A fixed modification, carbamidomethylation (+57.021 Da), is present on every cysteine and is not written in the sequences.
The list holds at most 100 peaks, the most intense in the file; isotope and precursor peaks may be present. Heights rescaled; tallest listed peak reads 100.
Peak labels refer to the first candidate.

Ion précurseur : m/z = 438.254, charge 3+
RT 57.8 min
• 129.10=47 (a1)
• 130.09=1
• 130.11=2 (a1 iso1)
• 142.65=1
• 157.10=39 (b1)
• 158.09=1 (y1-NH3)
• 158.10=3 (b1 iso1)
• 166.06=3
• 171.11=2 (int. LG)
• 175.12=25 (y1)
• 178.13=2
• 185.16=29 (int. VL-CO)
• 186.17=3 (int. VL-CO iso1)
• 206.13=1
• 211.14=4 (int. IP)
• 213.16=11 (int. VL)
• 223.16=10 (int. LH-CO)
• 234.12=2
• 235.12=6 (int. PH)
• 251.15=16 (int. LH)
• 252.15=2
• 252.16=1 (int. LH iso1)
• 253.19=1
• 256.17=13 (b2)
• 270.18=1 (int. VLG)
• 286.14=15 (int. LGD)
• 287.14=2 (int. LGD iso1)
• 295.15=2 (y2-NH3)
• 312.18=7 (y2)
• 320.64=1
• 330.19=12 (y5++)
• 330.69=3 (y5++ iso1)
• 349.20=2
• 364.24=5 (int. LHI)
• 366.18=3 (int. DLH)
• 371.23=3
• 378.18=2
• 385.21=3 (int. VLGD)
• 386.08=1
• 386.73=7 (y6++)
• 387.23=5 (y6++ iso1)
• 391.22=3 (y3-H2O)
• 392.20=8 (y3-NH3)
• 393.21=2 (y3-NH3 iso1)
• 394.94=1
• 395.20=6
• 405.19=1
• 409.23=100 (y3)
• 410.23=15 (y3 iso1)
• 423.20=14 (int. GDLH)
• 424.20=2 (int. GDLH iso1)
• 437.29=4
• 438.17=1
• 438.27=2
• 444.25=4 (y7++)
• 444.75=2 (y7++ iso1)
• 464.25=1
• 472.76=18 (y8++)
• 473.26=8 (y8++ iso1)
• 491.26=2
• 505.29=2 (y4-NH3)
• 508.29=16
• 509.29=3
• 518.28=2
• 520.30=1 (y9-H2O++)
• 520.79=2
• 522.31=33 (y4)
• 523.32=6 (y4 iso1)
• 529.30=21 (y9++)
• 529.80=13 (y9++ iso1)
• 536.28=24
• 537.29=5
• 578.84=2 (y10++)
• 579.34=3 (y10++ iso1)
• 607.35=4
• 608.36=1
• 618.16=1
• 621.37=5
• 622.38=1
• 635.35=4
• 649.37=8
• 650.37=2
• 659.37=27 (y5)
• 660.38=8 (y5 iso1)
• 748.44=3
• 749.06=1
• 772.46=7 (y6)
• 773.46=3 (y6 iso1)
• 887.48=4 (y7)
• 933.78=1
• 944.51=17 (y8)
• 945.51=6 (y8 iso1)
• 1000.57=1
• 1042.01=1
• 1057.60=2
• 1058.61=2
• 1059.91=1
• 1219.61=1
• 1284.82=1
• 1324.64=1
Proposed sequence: (carb)-LVLGDLHIPHR
Certainty: high
Modifications: carbamylation on the N-terminus
Formula: C59H97N19O15
Cleavages seen: 10 of 10
Taxon: Homo sapiens
Order taken from the database: none

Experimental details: The biological material was derived from Homo sapiens. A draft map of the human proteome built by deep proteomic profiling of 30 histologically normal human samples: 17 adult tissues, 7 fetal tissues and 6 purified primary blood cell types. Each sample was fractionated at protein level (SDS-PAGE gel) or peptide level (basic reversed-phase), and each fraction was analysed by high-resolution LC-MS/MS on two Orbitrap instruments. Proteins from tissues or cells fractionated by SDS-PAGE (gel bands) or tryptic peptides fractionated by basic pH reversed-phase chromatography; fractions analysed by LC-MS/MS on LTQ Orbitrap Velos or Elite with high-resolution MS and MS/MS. Sample details: clinical group: histologically normal; time: adult; material: monocytes; extract: basic reversed-phase peptide fractionation; method: basic reversed-phase fractionation, LTQ Orbitrap Elite; fraction: 16. Fragmented using HCD.